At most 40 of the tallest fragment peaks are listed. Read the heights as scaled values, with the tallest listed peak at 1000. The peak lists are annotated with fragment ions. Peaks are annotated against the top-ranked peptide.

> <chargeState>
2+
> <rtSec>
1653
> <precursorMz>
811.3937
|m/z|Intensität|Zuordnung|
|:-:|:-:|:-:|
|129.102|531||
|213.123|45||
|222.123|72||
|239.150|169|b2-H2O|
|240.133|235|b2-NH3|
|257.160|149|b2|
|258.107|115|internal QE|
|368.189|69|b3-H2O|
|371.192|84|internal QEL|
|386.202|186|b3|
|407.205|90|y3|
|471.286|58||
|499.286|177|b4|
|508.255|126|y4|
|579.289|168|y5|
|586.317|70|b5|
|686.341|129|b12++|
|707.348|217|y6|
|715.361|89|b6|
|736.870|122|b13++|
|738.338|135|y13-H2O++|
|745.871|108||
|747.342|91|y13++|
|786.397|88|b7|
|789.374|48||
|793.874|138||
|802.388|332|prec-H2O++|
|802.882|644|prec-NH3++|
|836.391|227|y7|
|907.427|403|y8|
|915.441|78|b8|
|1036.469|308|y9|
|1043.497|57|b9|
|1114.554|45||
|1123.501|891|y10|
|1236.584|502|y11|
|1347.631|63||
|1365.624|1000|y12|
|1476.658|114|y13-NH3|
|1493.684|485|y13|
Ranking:
#1 KQELSEAEQATRTM, very strong, 99%
Mods: none; Monoisotopic mass: 1620.7777 Da; Cleavages seen: 13 of 13; Species: Homo sapiens; Precursor neutral mass: 1620.773 Da; Residues whose order the peaks leave open: none

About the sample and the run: The sample was sourced from Homo sapiens. Method used for fragmentation: HCD.